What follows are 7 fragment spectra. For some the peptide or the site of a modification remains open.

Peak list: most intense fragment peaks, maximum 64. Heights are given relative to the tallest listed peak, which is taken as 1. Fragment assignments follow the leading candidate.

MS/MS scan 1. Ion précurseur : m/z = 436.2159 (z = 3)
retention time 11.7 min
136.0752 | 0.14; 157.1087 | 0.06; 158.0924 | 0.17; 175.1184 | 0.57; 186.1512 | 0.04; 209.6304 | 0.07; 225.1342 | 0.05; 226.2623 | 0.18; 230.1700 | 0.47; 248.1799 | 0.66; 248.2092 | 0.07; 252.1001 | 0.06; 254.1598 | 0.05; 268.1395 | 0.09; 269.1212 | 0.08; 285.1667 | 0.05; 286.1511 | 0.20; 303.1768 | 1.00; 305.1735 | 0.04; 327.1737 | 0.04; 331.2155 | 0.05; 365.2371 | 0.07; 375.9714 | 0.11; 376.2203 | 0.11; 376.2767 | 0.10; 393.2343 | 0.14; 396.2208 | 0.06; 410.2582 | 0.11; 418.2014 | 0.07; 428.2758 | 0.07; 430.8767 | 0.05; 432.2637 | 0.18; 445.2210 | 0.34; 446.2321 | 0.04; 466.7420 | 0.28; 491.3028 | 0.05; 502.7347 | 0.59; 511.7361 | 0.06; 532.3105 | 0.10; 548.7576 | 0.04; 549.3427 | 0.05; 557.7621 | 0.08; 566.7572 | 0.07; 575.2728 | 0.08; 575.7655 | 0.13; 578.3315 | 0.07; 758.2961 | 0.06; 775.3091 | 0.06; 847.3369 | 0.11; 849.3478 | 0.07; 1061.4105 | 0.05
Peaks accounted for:
y1 +R 175.1184
y2 +Q 303.1768
y3 +D 418.2014
y6 +QD[Dehydrated]D 758.2961
b1 +[TMT6plex]-Y 393.2343
b2 +R 549.3427
b5(2+) +QD[Dehydrated]D 445.2210
b6(2+) +D 502.7347
b7(2+) +Q 566.7572
y1-H2O 157.1087
y1-NH3 158.0924
y2-H2O 285.1667
y2-NH3 286.1511
b2-NH3 532.3105
b7-H2O(2+) 557.7621
a1 365.2371
Y immonium 136.0752
whole tag 230.1700
Top candidate: [TMT6plex]-YRQD[Dehydrated]DDQR (tentative) or [TMT6plex]-YRQDD[Dehydrated]DQR (tentative)
Positional isomers that this scan does not fully resolve.
Taxon: Homo sapiens

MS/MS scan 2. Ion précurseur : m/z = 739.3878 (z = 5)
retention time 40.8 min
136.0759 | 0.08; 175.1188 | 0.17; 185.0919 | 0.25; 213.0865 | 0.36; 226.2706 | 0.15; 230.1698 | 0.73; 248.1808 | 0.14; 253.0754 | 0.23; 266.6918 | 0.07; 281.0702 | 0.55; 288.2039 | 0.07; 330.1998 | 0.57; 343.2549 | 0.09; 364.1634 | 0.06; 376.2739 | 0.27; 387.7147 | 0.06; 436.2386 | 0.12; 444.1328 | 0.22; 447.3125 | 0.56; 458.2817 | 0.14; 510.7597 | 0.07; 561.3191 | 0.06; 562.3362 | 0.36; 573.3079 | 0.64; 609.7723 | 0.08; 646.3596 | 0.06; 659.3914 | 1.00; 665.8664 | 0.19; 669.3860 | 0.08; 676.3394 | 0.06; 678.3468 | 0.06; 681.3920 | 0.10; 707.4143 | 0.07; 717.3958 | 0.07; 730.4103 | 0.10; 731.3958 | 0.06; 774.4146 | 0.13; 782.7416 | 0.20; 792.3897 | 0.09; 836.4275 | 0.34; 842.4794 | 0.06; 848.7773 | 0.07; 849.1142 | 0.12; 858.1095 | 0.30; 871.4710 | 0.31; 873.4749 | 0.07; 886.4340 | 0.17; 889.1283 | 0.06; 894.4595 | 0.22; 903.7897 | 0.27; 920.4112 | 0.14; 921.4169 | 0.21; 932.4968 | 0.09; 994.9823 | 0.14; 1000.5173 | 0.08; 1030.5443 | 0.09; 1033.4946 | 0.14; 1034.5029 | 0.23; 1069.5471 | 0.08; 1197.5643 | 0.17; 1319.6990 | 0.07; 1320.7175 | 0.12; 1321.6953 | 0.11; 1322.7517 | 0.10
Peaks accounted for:
y1 +K[TMT6plex] 376.2739
y2 +A 447.3125
y3 +D 562.3362
y4 +P 659.3914
y4(2+) 330.1998
y5 +D 774.4146
y5(2+) 387.7147
y6 +P 871.4710
y6(2+) 436.2386
b1 +[TMT6plex]-I 343.2549
b2 +D 458.2817
b3 +D 573.3079
b6 +PTD 886.4340
b8(2+) +SK[TMT6plex] 665.8664
b11(2+) +PED 836.4275
b13(2+) +W[Oxidation]D 994.9823
b14(3+) +K[TMT6plex] 782.7416
b16(3+) +PE 858.1095
b17(3+) +H 903.7897
int DP-CO 185.0919
int DP 213.0865
int PEH 364.1634
whole tag 230.1698
Top candidate: [TMT6plex]-IDDPTDSK[TMT6plex]PEDW[Oxidation]DK[TMT6plex]PEHIPDPDAK[TMT6plex] (leaning)

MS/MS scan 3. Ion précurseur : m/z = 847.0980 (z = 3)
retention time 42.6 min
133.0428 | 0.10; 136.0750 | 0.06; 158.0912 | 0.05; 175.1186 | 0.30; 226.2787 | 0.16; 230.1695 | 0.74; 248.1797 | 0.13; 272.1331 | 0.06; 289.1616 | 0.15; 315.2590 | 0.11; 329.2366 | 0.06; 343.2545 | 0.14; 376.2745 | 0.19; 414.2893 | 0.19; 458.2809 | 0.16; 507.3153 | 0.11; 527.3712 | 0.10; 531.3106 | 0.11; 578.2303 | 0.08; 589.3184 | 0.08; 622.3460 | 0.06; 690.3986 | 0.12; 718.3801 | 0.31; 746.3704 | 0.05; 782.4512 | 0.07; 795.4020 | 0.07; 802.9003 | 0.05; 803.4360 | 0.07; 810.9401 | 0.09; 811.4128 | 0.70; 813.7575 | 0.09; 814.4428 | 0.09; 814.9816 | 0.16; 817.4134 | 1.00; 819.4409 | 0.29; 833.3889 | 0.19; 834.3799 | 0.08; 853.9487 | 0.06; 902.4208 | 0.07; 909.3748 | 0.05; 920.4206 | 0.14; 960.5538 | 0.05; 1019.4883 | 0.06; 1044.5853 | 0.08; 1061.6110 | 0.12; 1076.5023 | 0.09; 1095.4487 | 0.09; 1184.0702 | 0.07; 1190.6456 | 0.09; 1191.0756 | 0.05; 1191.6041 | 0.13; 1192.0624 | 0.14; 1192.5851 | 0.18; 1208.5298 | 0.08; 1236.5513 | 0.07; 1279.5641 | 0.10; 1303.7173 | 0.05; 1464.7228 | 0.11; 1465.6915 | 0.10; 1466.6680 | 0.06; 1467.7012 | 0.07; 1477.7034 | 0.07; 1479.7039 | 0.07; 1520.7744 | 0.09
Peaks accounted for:
y1 +R 175.1186
y6 960.5538
y7 +T 1061.6110
y7(2+) 531.3106
y8 +E 1190.6456
y11 +GC[Carbamidomethyl]L 1520.7744
y13(2+) +SV 853.9487
b1 +[TMT6plex]-K[Succinyl] 458.2809
b2 +M 589.3184
b4 +ED 833.3889
b5 +S 920.4206
b6 +V 1019.4883
b7 +G 1076.5023
b8 +C[Carbamidomethyl] 1236.5513
y1-NH3 158.0912
y7-NH3 1044.5853
b5-H2O 902.4208
C(cam) immonium 133.0428
whole tag 230.1695
Top candidate: [TMT6plex]-K[Succinyl]MEDSVGC[Carbamidomethyl]LETAEEVK[TMT6plex]R (fairly confident)
Molecular formula: C100[13C]8H181N25[15N]2O38S2
Taxon: Homo sapiens

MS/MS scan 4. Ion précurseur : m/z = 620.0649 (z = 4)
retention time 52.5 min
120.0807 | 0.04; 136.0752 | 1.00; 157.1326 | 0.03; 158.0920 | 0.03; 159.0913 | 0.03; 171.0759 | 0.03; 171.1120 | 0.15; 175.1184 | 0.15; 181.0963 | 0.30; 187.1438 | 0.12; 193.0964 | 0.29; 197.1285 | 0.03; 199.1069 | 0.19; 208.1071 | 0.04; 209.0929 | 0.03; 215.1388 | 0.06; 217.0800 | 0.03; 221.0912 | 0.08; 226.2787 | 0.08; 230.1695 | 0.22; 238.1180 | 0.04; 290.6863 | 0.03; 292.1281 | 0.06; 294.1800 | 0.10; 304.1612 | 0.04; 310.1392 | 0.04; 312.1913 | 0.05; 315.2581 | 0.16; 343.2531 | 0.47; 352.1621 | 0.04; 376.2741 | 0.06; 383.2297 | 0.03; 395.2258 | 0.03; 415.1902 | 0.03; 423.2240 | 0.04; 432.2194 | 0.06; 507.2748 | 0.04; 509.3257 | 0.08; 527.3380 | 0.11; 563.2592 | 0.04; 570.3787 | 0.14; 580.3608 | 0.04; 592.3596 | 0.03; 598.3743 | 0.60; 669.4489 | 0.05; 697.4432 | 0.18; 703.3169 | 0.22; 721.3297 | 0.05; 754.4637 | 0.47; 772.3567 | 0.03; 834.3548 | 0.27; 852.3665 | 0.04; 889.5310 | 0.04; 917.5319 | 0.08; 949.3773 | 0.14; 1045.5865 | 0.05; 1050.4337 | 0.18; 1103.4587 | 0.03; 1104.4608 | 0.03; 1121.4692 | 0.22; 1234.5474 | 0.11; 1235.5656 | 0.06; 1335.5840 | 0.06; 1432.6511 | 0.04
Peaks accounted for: nothing assigned
Top candidate: no reliable match

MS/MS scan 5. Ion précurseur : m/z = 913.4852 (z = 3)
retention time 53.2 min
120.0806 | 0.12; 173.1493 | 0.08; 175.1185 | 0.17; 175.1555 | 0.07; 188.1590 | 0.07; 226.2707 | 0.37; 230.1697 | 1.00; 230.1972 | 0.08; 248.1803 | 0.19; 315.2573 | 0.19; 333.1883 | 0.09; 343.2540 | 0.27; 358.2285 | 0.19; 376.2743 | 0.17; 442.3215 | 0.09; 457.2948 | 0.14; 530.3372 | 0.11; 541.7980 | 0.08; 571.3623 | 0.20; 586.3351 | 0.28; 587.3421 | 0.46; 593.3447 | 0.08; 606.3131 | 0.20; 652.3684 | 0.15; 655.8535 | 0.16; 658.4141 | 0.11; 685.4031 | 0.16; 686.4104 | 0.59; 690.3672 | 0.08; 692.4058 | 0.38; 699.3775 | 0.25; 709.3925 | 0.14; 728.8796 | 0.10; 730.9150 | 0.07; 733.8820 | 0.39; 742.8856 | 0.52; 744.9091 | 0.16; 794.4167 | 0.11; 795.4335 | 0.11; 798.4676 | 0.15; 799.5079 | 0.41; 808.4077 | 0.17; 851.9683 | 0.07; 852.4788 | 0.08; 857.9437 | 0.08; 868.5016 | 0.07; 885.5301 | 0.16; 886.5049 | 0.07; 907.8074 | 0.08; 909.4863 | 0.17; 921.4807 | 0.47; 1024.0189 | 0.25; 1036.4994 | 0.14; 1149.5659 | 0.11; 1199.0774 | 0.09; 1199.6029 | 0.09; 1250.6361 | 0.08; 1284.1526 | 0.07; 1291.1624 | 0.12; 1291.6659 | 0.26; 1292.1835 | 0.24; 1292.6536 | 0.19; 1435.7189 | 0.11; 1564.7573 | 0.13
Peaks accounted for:
y1 +R 175.1185
y3 +TG 333.1883
y5 +LF 593.3447
y6 +V 692.4058
y9 +GGD 921.4807
y10 +D 1036.4994
y12 +TL 1250.6361
y14 +NA 1435.7189
y15 +E 1564.7573
b1 +[TMT6plex]-I 343.2540
b2 +V 442.3215
b3 +E 571.3623
b5(2+) +MK[TMT6plex] 530.3372
b7(2+) +DE 652.3684
b8(2+) +N 709.3925
b9(2+) +A 744.9091
b10(2+) +T 795.4335
b11(2+) +L 851.9683
b12(2+) +D 909.4863
b15(2+) +GGD 1024.0189
a1 315.2573
precursor-NH3(3+) 907.8074
F immonium 120.0806
whole tag 230.1697
Top candidate: [TMT6plex]-IVEMK[TMT6plex]DENATLDGGDVLFTGR (confident)
Molecular formula: C113[13C]8H198N28[15N]2O39S
Taxon: Homo sapiens
Specificity: one end was not made by the enzyme

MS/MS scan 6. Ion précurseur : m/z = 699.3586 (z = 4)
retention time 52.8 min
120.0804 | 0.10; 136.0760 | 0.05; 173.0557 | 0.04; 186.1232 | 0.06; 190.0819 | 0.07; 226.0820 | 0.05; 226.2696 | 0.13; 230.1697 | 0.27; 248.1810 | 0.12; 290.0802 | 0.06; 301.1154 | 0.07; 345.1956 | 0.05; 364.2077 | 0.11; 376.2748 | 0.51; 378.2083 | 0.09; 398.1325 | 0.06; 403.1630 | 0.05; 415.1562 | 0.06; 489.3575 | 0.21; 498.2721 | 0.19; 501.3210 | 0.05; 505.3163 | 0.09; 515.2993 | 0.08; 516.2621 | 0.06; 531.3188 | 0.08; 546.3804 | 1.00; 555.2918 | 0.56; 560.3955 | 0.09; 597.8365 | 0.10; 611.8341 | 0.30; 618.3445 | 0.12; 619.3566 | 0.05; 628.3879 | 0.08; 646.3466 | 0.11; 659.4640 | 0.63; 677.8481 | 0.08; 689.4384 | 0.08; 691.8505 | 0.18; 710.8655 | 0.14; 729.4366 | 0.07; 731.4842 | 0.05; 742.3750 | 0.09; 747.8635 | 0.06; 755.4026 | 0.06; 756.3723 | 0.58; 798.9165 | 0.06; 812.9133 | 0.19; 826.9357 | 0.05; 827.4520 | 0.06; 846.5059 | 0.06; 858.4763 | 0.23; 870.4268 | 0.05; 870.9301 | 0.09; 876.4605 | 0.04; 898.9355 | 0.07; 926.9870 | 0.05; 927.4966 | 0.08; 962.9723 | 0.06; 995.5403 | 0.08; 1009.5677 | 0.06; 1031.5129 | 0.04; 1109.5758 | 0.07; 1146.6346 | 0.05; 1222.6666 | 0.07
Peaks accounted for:
y1 +K[TMT6plex] 376.2748
y2 +E 505.3163
y4 +LL 731.4842
y5 +D 846.5059
y6 +Y 1009.5677
y7 +H 1146.6346
b3 +[TMT6plex]-VAM 531.3188
b4 +S 618.3445
b5 +H 755.4026
b5(2+) 378.2083
b7 +FE 1031.5129
b7(2+) 516.2621
F immonium 120.0804
Y immonium 136.0760
whole tag 230.1697
Top candidate: [TMT6plex]-VAMSHFEPN[Deamidated]EYIHYDLLEK[TMT6plex] (fairly confident)
Molecular formula: C123[13C]8H194N26[15N]2O37S
Taxon: Homo sapiens

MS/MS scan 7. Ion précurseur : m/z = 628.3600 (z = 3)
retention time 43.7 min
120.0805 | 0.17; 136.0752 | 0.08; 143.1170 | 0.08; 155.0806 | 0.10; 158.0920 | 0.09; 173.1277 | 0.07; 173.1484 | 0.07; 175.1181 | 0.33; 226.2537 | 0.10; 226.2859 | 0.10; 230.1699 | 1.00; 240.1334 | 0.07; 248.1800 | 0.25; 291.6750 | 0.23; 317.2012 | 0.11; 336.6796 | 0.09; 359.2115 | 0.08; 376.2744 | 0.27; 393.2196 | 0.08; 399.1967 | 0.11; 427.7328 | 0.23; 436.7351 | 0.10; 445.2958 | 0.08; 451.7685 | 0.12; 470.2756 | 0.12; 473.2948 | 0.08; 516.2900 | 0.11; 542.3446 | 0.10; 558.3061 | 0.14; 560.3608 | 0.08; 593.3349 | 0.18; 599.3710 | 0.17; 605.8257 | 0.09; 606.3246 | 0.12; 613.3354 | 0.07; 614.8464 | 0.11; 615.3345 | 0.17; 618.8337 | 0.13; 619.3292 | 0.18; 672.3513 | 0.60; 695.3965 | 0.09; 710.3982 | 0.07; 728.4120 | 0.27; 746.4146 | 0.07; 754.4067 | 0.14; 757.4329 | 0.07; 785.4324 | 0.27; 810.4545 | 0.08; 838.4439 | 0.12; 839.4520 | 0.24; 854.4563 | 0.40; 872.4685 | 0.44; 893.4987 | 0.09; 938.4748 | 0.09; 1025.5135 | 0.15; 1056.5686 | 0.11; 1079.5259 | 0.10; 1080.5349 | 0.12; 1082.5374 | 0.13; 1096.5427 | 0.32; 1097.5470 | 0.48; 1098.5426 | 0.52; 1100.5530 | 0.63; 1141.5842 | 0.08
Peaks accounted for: nothing assigned
Top candidate: unknown

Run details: The analysed material came from Homo sapiens. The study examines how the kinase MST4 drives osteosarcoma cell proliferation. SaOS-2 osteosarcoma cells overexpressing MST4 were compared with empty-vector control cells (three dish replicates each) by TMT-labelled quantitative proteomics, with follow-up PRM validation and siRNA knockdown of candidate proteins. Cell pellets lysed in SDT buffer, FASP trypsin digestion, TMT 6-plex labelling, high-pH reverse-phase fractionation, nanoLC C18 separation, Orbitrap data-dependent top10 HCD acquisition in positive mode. Conditions of this sample: strain: SaOS-2; material: osteosarcoma cells; tmt mix: MST4 overexpression and empty vector control, three replicates each. Proteins were digested with trypsin. Instrument and fragmentation method: Orbitrap Fusion, HCD.